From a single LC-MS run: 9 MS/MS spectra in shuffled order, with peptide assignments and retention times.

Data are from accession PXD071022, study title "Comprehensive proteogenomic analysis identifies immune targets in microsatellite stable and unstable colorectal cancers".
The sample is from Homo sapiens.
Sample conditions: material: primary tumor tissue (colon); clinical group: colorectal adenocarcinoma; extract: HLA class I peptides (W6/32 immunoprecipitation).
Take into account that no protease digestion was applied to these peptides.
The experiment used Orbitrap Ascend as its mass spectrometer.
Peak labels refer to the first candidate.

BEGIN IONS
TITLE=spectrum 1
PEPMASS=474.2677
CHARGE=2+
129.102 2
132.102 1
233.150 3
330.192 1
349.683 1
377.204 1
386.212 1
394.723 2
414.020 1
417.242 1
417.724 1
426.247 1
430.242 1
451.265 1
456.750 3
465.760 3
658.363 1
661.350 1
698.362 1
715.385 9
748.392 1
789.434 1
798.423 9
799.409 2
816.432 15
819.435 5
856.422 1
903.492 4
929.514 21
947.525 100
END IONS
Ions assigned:
| m/z | ion |
|---|---|
| 132.102 | y1 |
| 233.150 | y2 |
| 349.683 | b7-NH3²⁺ |
| 377.204 | y4 |
| 426.247 | b4-NH3 |
| 658.363 | b6 |
| 698.362 | b7-NH3 |
| 715.385 | b7 |
| 748.392 | y7 |
| 798.423 | b8-H2O |
| 799.409 | b8-NH3 |
| 816.432 | b8 |
| 819.435 | y8 |
| 947.525 | precursor |
Putative IDs:
  KARSQSGTL	confident, 99%
Eluted at 11.1 min

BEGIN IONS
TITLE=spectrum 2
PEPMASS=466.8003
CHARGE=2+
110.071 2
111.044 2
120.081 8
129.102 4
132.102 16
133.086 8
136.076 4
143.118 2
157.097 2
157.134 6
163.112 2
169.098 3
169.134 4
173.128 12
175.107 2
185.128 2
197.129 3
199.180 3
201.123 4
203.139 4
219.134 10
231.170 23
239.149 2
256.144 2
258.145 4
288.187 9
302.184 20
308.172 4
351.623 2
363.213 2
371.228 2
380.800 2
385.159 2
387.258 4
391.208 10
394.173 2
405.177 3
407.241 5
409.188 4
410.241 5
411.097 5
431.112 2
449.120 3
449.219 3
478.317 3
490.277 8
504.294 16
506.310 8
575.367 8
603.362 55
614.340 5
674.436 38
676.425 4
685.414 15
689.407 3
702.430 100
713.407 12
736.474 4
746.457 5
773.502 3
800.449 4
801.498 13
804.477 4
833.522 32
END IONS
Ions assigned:
| m/z | ion |
|---|---|
| 110.071 | immonium H |
| 129.102 | int. VG-CO |
| 132.102 | y1 |
| 157.097 | int. VG |
| 169.134 | a2 |
| 197.129 | b2 |
| 231.170 | y2 |
| 302.184 | b6²⁺ |
| 308.172 | int. GHL |
| 391.208 | int. PVGH |
| 407.241 | int. VGHL |
| 490.277 | b5 |
| 504.294 | int. PVGHL |
| 575.367 | a6 |
| 603.362 | b6 |
| 674.436 | a7 |
| 702.430 | b7 |
| 736.474 | y7 |
| 773.502 | a8 |
| 801.498 | b8 |
| 833.522 | y8 |
Putative IDs:
  VPVGHLVVL	confident, 99%
Eluted at 83.6 min

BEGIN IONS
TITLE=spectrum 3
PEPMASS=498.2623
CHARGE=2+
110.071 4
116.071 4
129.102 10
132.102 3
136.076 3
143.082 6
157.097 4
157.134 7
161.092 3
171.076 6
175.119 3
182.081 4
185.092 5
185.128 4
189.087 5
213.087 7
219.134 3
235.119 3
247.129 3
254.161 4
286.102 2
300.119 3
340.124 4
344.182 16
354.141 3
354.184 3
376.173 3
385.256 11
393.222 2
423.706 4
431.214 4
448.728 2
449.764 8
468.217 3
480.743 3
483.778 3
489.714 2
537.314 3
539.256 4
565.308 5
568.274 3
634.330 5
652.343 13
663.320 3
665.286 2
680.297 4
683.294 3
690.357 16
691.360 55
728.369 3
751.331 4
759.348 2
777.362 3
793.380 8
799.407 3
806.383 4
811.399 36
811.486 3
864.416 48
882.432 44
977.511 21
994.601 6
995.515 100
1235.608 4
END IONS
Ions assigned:
| m/z | ion |
|---|---|
| 110.071 | immonium H |
| 132.102 | y1 |
| 157.134 | a2 |
| 185.128 | b2 |
| 247.129 | y2 |
| 300.119 | int. SPD |
| 340.124 | int. DHS |
| 344.182 | y3 |
| 423.706 | b8-H2O²⁺ |
| 431.214 | y4 |
| 468.217 | int. KDHS |
| 537.314 | a5 |
| 565.308 | b5 |
| 568.274 | y5 |
| 634.330 | b6-H2O |
| 652.343 | b6 |
| 665.286 | y6-H2O |
| 683.294 | y6 |
| 793.380 | y7-H2O |
| 811.399 | y7 |
| 864.416 | b8 |
| 882.432 | y8 |
| 995.515 | precursor |
Putative IDs:
  LAKDHSPDL	confident, 99%
Eluted at 26.7 min

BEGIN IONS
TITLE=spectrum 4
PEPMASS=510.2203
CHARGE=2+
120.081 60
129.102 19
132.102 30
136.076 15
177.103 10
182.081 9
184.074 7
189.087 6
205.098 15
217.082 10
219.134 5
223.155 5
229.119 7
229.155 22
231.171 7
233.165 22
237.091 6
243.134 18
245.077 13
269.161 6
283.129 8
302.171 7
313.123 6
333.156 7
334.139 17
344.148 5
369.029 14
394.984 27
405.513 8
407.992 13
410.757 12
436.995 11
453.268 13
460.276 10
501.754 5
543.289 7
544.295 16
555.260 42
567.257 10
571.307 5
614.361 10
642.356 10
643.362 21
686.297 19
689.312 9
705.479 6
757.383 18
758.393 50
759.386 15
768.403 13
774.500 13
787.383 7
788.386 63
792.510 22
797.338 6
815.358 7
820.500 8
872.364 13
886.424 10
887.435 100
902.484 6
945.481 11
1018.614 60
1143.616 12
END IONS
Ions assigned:
| m/z | ion |
|---|---|
| 120.081 | immonium F |
| 177.103 | a2 |
| 205.098 | b2 |
| 313.123 | y2 |
| 334.139 | b3 |
| 555.260 | y5 |
| 686.297 | y6 |
| 689.312 | b7-H2O |
| 797.338 | y7-H2O |
| 872.364 | y8 |
Putative IDs:
  FGEMGGKFM[Oxidation]	confident, 99%
Eluted at 55.4 min

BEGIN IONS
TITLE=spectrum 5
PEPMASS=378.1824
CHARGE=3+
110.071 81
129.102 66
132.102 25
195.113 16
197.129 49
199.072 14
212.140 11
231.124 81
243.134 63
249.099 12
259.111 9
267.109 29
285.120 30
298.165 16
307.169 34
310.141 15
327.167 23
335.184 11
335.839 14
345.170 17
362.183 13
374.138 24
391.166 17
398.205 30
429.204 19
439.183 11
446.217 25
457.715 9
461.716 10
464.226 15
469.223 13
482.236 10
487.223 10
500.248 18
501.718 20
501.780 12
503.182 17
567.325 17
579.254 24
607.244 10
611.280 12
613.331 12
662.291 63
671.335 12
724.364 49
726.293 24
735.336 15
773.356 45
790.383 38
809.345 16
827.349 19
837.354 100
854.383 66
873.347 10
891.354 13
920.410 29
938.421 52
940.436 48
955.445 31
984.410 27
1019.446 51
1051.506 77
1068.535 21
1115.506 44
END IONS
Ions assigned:
| m/z | ion |
|---|---|
| 110.071 | immonium H |
| 132.102 | y1 |
| 212.140 | b2-CH4SO |
| 243.134 | y2-H2O |
| 259.111 | b2-NH3 |
| 298.165 | y5-H2O²⁺ |
| 307.169 | y5²⁺ |
| 327.167 | b3-CH4SO |
| 374.138 | b3-NH3 |
| 391.166 | b3 |
| 398.205 | y3 |
| 429.204 | y7²⁺ |
| 482.236 | int. ESKH |
| 503.182 | b4-NH3 |
| 607.244 | b5 |
| 613.331 | y5 |
| 671.335 | b6-CH4SO |
| 724.364 | y6-H2O |
| 735.336 | b6 |
| 854.383 | b7-H2O |
| 940.436 | y8-CH4SO |
| 984.410 | b8-NH3 |
Putative IDs:
  KM[Oxidation]DESKHEI	confident, 99%
Eluted at 11.3 min

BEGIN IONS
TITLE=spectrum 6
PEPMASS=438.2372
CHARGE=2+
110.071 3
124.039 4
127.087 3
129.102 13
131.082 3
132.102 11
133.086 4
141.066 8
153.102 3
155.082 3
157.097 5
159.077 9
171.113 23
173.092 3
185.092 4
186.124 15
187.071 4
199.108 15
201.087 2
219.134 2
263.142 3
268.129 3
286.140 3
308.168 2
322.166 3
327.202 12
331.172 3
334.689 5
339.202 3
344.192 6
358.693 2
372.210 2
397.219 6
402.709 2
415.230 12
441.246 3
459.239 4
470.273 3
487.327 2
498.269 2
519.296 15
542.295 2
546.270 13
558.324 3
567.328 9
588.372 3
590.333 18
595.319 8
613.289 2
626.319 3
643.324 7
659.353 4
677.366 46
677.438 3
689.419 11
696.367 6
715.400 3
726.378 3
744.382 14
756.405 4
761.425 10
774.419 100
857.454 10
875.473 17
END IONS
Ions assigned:
| m/z | ion |
|---|---|
| 131.082 | int. SA-CO |
| 132.102 | y1 |
| 141.066 | int. SA-H2O |
| 157.097 | int. PS-CO |
| 159.077 | int. SA |
| 171.113 | a2 |
| 185.092 | int. PS |
| 186.124 | int. GK |
| 199.108 | b2 |
| 263.142 | y2 |
| 268.129 | b3-H2O |
| 286.140 | b3 |
| 344.192 | int. SAGK |
| 441.246 | int. PSAGK |
| 519.296 | y5 |
| 542.295 | b6 |
| 590.333 | y6 |
| 595.319 | b7-H2O |
| 659.353 | y7-H2O |
| 677.366 | y7 |
| 756.405 | y8-H2O |
| 774.419 | y8 |
Putative IDs:
  TPSAGKAML	confident, 99%
Eluted at 39.8 min

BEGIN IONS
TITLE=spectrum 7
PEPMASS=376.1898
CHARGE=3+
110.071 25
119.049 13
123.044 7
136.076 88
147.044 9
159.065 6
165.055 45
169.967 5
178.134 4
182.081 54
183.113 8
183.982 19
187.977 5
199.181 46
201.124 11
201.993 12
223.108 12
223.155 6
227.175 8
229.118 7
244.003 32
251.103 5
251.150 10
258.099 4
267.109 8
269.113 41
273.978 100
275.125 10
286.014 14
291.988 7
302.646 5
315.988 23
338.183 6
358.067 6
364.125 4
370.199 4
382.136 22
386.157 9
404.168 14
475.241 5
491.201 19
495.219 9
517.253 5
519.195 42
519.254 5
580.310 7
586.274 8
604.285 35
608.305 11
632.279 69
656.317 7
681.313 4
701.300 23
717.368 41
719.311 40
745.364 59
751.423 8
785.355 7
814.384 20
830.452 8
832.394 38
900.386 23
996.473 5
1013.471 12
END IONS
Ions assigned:
| m/z | ion |
|---|---|
| 110.071 | immonium H |
| 136.076 | immonium Y |
| 182.081 | y1 |
| 199.181 | a2 |
| 227.175 | b2 |
| 251.103 | y2-H2O |
| 269.113 | y2 |
| 338.183 | int. HIS |
| 364.125 | int. DEH-H2O |
| 382.136 | int. DEH |
| 386.157 | int. EHH-H2O |
| 404.168 | int. EHH |
| 475.241 | int. HHIS |
| 495.219 | int. LDEH |
| 517.253 | int. EHHI |
| 519.195 | int. DEHH |
| 519.254 | y4 |
| 580.310 | a5 |
| 608.305 | b5 |
| 656.317 | y5 |
| 717.368 | a6 |
| 745.364 | b6 |
| 785.355 | y6 |
| 900.386 | y7 |
| 1013.471 | y8 |
Putative IDs:
  LLDEHHISY	confident, 99%
Eluted at 52.0 min

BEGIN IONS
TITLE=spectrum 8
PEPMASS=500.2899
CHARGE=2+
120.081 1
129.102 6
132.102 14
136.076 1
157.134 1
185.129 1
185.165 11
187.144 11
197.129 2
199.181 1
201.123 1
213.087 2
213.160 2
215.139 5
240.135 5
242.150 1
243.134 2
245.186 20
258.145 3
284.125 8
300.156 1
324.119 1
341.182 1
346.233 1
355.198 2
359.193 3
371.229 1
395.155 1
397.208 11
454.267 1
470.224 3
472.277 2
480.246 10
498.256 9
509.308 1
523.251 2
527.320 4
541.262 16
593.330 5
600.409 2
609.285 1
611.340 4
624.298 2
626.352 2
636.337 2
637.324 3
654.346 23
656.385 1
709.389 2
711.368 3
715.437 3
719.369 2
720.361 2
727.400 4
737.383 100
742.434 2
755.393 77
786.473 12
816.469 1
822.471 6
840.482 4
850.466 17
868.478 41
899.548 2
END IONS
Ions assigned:
| m/z | ion |
|---|---|
| 132.102 | y1 |
| 157.134 | int. AL-CO |
| 185.129 | int. AL |
| 187.144 | int. LT-CO |
| 197.129 | int. LT-H2O |
| 213.087 | int. PD |
| 215.139 | int. LT |
| 240.135 | b2-H2O |
| 245.186 | y2 |
| 258.145 | b2 |
| 284.125 | int. PDA |
| 300.156 | int. DAL |
| 346.233 | y3 |
| 355.198 | b3 |
| 397.208 | int. PDAL |
| 470.224 | b4 |
| 498.256 | int. PDALT |
| 523.251 | b5-H2O |
| 541.262 | b5 |
| 611.340 | int. PDALTL |
| 626.352 | a6 |
| 636.337 | b6-H2O |
| 637.324 | b6-NH3 |
| 654.346 | b6 |
| 727.400 | a7 |
| 737.383 | b7-H2O |
| 742.434 | y7 |
| 755.393 | b7 |
| 840.482 | a8 |
| 850.466 | b8-H2O |
| 868.478 | b8 |
Putative IDs:
  KEPDALTLL	confident, 99%
Eluted at 88.2 min

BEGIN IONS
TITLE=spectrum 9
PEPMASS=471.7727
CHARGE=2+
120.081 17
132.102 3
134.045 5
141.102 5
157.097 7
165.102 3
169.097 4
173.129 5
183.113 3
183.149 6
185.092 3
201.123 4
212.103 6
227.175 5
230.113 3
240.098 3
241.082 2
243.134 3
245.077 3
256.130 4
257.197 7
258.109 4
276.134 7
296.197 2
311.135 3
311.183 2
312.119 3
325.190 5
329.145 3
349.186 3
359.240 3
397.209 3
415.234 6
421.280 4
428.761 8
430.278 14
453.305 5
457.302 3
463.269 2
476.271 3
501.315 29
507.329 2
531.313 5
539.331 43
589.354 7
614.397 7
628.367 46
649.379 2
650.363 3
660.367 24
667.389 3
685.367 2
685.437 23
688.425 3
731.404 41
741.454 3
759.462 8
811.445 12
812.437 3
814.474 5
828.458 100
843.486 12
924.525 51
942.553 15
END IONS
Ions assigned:
| m/z | ion |
|---|---|
| 132.102 | y1 |
| 230.113 | a2 |
| 240.098 | b2-H2O |
| 241.082 | b2-NH3 |
| 258.109 | b2 |
| 311.135 | b3-H2O |
| 312.119 | b3-NH3 |
| 329.145 | b3 |
| 359.240 | y3 |
| 430.278 | y4 |
| 501.315 | y5 |
| 614.397 | y6 |
| 685.437 | y7 |
| 811.445 | b8 |
| 814.474 | y8 |
Putative IDs:
  QEALAAARL	confident, 99%
Eluted at 55.5 min